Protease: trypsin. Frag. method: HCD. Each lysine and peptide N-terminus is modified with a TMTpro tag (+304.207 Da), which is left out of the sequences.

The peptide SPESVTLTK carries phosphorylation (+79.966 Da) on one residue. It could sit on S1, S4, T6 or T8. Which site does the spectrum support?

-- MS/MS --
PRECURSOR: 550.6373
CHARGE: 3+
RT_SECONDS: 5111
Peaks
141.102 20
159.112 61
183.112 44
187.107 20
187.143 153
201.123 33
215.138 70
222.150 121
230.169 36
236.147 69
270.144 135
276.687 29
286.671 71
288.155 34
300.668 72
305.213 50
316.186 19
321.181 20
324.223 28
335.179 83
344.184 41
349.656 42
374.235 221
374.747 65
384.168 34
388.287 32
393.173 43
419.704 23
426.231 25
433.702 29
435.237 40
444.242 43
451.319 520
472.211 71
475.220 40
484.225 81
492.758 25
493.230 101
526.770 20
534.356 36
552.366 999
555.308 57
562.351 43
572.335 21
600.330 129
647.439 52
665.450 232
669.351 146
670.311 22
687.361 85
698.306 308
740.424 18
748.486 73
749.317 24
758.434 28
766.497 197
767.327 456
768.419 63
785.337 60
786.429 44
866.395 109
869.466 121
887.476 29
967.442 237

Fits S1, not S4: b1 at 472.211 and b3 at 698.306. Ion(s) b1 at 472.211, b3 at 698.306 and y4 at 766.497: match for S1, no match for T6. Putting the modification on S1 matches y2 at 552.366, y3 at 665.450 and b3 at 698.306; putting it on T8 does not. The modified residue is S1: S(ph)PESVTLTK.

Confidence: near certain
Peak identities:
int. SV-CO 159.112
int. VT-H2O 183.112
int. SV 187.107
int. TL-CO 187.143
int. VT 201.123
int. TL 215.138
int. SVT-H2O 270.144
y2 2+ 276.687
int. SVT 288.155
intact tag 305.213
int. TLT 316.186
y3-H2O 2+ 324.223
y4-H2O 2+ 374.747
y1 451.319
b1 472.211
y2-H2O 534.356
y2 552.366
b3-H3PO4 600.330
y3-H2O 647.439
y3 665.450
a3 670.311
b4-H3PO4 687.361
b3 698.306
y4-H2O 748.486
y4 766.497
b4-H2O 767.327
b4 785.337
b5-H3PO4 786.429
b5-H2O 866.395
b6-H3PO4 887.476
b6-H2O 967.442